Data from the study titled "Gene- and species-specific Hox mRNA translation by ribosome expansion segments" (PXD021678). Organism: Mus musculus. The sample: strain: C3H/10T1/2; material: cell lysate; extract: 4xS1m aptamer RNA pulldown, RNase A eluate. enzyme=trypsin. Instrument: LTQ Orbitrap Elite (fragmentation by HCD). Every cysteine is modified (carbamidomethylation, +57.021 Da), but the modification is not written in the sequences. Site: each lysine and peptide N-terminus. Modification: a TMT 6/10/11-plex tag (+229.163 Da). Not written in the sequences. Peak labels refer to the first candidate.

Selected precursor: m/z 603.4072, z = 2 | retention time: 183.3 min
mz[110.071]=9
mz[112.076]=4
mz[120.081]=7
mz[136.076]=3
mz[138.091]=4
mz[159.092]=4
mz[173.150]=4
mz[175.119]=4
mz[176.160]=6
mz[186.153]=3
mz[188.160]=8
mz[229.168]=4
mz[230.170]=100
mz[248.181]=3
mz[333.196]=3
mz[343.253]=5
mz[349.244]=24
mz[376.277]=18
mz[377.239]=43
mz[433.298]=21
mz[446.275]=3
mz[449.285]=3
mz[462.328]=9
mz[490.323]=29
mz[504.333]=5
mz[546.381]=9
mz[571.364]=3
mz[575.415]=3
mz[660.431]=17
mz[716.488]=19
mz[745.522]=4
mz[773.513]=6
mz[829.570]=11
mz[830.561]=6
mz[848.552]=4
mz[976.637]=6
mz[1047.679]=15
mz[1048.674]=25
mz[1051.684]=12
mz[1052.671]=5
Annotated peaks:
y1: 376.277
y2: 433.298
y3: 546.381
y5: 716.488
y6: 829.570
b1: 377.239
b2: 490.323
b4: 660.431
b5: 773.513
a1: 349.244
a2: 462.328
a3: 575.415
a5: 745.522
imm. F: 120.081
cleaved tag: 230.170
Proposed sequence: FLLGLGK (prob. 95%)
Modified residues: only the fixed ones
Formula: C53[13C]8H102N10[15N]2O12
Intensity explained: 68%
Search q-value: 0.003
Protein: Cap-specific mRNA (nucleoside-2'-O-)-methyltransferase 1 (Cmtr1, Q9DBC3)
Location: 601-607
Residues the ladder does not order: L3-G4